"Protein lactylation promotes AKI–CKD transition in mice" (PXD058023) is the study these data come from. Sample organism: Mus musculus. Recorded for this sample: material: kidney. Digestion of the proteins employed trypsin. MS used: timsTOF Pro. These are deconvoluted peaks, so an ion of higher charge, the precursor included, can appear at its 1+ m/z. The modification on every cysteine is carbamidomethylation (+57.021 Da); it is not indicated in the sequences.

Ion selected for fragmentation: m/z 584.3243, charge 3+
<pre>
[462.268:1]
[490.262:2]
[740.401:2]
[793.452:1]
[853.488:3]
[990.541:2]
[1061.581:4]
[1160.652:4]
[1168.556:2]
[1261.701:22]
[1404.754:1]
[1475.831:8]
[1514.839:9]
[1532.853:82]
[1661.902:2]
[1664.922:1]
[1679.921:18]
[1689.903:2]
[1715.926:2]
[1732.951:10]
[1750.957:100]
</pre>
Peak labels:
- y6, 740.401
- y7 +I, 853.488
- y8 +H, 990.541
- y9 +A, 1061.581
- y10 +V, 1160.652
- y11 +T, 1261.701
- y12 +K[+86.0368], 1475.831
- y13 +G, 1532.853
- y14 +F, 1679.921
- b4, 490.262
- y13-H2O, 1514.839
- y14-H2O, 1661.902
- a4, 462.268
- prec, 1750.957
Candidates, best first:
1. AFGK[+86.0368]TVAHIQTVQHK: 90%
Mods: hydroxyisobutyrylation on K4
Formula: C79H127N23O22
Share of listed intensity explained: 93%
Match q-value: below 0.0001
Protein match: Long-chain specific acyl-CoA dehydrogenase, mitochondrial (Acadl, P51174)
Organism: Mus musculus
Order not shown by the fragments: Q10-K15